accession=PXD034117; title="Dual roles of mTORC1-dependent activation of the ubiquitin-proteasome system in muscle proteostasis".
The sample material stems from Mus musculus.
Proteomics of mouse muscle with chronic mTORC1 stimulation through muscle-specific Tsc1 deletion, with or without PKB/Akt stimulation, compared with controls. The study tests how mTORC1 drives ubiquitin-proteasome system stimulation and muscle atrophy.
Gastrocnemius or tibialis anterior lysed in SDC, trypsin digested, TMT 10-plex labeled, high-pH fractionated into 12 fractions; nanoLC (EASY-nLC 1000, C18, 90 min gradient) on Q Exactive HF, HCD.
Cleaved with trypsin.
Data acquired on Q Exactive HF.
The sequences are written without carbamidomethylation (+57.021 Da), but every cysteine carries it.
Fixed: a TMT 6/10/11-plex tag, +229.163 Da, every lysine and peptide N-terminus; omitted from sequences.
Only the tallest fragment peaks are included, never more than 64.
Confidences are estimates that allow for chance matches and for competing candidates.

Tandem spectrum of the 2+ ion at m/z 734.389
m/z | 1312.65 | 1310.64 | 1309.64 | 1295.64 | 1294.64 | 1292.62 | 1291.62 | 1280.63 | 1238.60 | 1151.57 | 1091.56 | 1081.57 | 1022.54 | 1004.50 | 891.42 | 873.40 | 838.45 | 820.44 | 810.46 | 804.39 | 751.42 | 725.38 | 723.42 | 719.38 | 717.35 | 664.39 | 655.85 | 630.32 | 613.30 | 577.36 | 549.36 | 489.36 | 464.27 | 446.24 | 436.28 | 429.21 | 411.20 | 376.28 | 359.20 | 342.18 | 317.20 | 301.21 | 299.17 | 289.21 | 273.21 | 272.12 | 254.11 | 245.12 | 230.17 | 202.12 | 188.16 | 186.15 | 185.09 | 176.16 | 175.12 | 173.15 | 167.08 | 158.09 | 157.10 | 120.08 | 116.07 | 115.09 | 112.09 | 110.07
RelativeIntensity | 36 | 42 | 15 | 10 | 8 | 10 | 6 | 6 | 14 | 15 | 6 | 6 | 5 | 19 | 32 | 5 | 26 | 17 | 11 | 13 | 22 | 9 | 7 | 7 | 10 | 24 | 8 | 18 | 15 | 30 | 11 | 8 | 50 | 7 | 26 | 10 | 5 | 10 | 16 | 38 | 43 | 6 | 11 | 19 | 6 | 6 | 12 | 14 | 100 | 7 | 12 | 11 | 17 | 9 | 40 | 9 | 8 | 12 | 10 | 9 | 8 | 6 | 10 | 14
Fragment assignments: y1 175.12, y3 359.20, y4 446.24, y6 630.32, y7 717.35, y8 804.39, y9 891.42, y10 1004.50, y11 1151.57, b1 317.20, b2 464.27, b3 577.36, b4 664.39, b5 751.42, b6 838.45, b8 1022.54, y1-NH3 158.09, y2-NH3 245.12, y3-NH3 342.18, y4-NH3 429.21, y6-NH3 613.30, y9-H2O 873.40, b6-H2O 820.44, b9-H2O 1091.56, a1 289.21, a2 436.28, a3 549.36, a5 723.42, a6 810.46, parent-H2O++ 725.38, SP-CO internal 157.10, SP-H2O internal 167.08, SP internal 185.09, SSP-H2O internal 254.11, SSP internal 272.12, Imm-R-NH3 112.09, Imm-F 120.08, intact tag 230.17
Best hit: SFISSSPSSPSR, probability 0.99
Chemical formula: C60[13C]4H103N16[15N]O22 | Matched intensity: 72% | Bonds covered: 9 of 11 | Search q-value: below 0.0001 | Taxon: Mus musculus | Precursor neutral mass: 1466.763 Da